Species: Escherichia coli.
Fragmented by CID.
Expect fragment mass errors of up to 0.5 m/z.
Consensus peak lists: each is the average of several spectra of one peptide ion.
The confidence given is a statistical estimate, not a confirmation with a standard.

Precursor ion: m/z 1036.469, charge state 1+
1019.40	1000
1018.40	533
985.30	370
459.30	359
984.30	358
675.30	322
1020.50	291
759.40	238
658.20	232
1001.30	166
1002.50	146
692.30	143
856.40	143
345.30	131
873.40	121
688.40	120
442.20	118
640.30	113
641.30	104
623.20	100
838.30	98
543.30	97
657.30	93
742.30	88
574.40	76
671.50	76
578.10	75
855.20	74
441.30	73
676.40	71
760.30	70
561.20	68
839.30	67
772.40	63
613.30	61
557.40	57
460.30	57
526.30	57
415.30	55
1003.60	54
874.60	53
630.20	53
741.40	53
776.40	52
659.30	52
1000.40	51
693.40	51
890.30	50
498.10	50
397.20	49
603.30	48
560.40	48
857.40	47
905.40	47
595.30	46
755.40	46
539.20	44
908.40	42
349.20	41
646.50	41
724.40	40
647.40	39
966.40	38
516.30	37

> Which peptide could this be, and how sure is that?
YNANDNPTK
Probability correct: 0.99

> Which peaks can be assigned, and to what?
- y3, 345.30
- y4, 459.30
- y6, 688.40
- y7, 759.40
- y8, 873.40
- b6, 692.30
- y8-NH3, 856.40
- b6-NH3, 675.30
- parent-H2O, 1018.40
- parent-NH3, 1019.40
- y4 13C, 460.30
- b6-NH3 13C, 676.40
- b6 13C, 693.40
- y7 13C, 760.30
- y8-NH3 13C, 857.40
- y8 13C, 874.60

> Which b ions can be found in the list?
b6.